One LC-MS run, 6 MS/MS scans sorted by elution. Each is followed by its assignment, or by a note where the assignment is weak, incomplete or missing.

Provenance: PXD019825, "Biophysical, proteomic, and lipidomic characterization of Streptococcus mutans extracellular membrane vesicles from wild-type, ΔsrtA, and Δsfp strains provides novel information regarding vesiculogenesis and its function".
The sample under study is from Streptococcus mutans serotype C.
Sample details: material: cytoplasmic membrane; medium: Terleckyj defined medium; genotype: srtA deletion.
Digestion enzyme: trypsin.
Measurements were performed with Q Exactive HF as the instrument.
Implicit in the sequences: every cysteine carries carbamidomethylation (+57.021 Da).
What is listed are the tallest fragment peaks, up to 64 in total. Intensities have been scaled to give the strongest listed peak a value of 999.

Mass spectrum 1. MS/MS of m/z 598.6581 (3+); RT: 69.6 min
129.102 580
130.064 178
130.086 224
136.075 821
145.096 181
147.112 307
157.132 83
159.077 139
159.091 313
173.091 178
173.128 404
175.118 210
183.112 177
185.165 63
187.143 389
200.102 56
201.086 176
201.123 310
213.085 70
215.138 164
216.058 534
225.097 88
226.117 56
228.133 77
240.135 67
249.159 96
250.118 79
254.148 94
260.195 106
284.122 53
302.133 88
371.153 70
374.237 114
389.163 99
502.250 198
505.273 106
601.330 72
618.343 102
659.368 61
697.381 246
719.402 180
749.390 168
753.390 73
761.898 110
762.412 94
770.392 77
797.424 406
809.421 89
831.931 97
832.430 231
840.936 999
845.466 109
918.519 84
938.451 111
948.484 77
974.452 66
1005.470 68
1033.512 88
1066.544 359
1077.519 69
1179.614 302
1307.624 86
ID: ISAETIIKEQGLDNLK plus a sodium ion in place of a proton (+21.982 Da), site not determined [0.90]
Assigned peaks: 129.10 y1-H2O+; 130.09 y1-NH3+; 147.11 y1+; 159.08 int SA; 173.09 int AE-CO; 173.13 a2+; 183.11 b2-H2O+; 187.14 int TI-CO; 201.09 int AE; 201.12 b2+; 215.14 int TI; 228.13 int NL; 254.15 b3-H2O+; 260.20 y2+; 284.12 int AET-H2O; 302.13 int AET; 374.24 y3+; 389.16 int SAET; 502.25 b5+; 697.38 y12++; 753.39 y13-NH3++; 761.90 y13++; 797.42 y14++; 831.93 y15-H2O++; 832.43 y15-NH3++; 840.94 y15++; 938.45 y8+; 1066.54 y9+; 1179.61 y10+

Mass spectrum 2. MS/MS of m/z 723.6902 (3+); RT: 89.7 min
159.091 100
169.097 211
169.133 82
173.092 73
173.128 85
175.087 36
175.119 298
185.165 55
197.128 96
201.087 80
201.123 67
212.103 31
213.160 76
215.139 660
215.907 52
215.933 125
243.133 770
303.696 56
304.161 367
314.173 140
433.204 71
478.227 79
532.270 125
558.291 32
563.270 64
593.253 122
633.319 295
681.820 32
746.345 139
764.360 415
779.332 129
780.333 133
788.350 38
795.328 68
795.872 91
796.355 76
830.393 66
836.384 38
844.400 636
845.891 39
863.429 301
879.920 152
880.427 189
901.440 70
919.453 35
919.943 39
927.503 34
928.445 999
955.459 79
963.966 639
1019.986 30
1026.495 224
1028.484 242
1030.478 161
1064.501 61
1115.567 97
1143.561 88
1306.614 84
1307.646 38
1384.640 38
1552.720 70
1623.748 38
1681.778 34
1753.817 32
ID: IEAPAPVESNIYVMTVEER with a sodium ion in place of a proton (+21.982 Da) (unlocalised) [0.90]
Assigned peaks: 169.10 int AP; 169.13 int PV-CO; 173.09 int EA-CO; 173.13 int TV-CO; 175.12 y1+; 197.13 int PV; 201.09 int EA; 201.12 int TV; 215.14 a2+; 243.13 b2+; 304.16 y2+; 314.17 b3+; 433.20 y3+; 478.23 int SNIY; 532.27 y4+; 633.32 y5+; 746.35 y12++; 764.36 y6+; 795.87 y13++; 844.40 y14++; 863.43 y7+; 879.92 y15++; 880.43 y15++ isotope; 928.45 y16++; 955.46 y17-NH3++; 963.97 y17++; 1026.50 y8+; 1028.48 y18++; 1030.48 b10+; 1115.57 a11+; 1143.56 b11+; 1306.61 b12+

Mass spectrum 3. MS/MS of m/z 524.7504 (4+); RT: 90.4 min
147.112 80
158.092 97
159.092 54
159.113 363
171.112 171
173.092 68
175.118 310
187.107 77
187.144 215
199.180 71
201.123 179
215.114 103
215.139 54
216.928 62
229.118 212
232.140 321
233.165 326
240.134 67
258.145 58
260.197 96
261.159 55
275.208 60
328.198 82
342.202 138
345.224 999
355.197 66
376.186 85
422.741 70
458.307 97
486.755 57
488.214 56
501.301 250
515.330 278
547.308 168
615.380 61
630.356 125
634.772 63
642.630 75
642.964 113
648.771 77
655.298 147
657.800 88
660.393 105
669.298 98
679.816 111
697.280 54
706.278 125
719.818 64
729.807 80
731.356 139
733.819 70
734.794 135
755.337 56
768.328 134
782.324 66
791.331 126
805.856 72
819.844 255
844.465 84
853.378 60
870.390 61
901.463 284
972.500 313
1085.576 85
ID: GISVEAEVGTIGGEEDGIIGR with a calcium ion in place of two protons (+37.947 Da) (unlocalised) [0.90]
Assigned peaks: 158.09 y1-NH3+; 171.11 b2+; 175.12 y1+; 215.11 y2-NH3+; 232.14 y2+; 240.13 b3-H2O+; 258.15 b3+; 328.20 y3-NH3+; 345.22 y3+; 458.31 y4+; 515.33 y5+; 630.36 y6+; 870.39 y17++

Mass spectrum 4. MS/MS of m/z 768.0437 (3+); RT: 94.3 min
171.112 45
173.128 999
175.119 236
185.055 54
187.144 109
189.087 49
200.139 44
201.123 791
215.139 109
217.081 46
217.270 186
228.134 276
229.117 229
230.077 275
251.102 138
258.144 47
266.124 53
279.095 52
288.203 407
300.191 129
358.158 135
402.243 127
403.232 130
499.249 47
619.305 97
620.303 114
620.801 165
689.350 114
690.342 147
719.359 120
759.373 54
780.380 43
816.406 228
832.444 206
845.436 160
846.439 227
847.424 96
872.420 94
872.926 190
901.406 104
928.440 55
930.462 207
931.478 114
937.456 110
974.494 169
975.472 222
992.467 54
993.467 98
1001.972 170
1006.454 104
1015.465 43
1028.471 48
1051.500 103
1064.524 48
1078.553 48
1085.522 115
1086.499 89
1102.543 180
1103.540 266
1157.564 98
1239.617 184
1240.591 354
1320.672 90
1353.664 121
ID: SLVEELDYLHQEGVATDN(deam)LR [0.99]
Assigned peaks: 171.11 int VA; 173.13 a2+; 175.12 y1+; 189.09 int TD-CO; 201.12 b2+; 217.08 int TD; 228.13 int GVA; 229.12 int VE; 251.10 int DY-CO; 266.12 int HQ; 279.10 int DY; 288.20 y2+; 300.19 b3+; 358.16 int VEE; 403.23 y3+; 619.31 y5+; 620.80 y11++; 690.34 y6+; 846.44 y8+; 872.93 y15++; 928.44 y16-H2O++; 937.46 y16++; 975.47 y9+; 993.47 y17-NH3++; 1001.97 y17++; 1051.50 y18++; 1064.52 b19++; 1085.52 y10-H2O+; 1086.50 y10-NH3+; 1103.54 y10+; 1240.59 y11+; 1353.66 y12+

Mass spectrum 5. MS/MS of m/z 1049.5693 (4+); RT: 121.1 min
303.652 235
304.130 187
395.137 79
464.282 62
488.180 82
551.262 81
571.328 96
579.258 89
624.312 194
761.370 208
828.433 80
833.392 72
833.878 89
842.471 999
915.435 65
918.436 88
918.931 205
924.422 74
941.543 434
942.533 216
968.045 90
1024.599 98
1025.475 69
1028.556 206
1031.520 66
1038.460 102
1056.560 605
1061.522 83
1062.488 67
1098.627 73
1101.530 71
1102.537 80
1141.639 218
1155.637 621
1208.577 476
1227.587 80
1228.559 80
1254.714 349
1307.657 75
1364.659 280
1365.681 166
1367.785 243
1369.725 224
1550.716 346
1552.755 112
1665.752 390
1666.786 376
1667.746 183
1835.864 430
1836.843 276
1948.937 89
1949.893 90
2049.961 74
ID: AIESVKAESIIILPNNKNIFMAAQSAADVVDVPAAVVETR via the M+1 peak [0.85] / anything else [0.15]
Assigned peaks: 571.33 b11++; 828.43 b8+; 842.47 y8+; 941.54 y9+; 968.05 b18++; 1024.60 b19++; 1028.56 b10+; 1056.56 y10+; 1141.64 b11+; 1155.64 y11+; 1254.71 b12+; 1365.68 y26++; 1369.73 y13+

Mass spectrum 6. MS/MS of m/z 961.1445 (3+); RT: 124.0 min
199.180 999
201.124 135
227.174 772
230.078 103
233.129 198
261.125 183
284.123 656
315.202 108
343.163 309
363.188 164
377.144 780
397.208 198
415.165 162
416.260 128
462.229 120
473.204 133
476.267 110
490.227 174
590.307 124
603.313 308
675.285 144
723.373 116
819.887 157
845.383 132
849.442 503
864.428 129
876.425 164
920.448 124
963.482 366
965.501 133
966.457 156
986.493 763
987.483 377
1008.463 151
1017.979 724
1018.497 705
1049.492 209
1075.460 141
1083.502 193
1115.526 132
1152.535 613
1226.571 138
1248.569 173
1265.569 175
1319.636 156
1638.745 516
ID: ILFNDIMPADLPYLQEPNNANLTDK + a sodium ion in place of a proton (+21.982 Da) (site open) [0.40] / anything else [0.60]
Assigned peaks: 199.18 a2+; 227.17 b2+; 284.12 int PAD; 363.19 y3+; 377.14 int FND; 397.21 int PADL; 415.17 int MPAD; 476.27 y4+; 490.23 int LFND; 590.31 y5+; 603.31 b5+; 819.89 y14++; 876.43 y15++; 986.49 y9+; 1017.98 y18++; 1083.50 y19++; 1265.57 y11+; 1638.75 y14+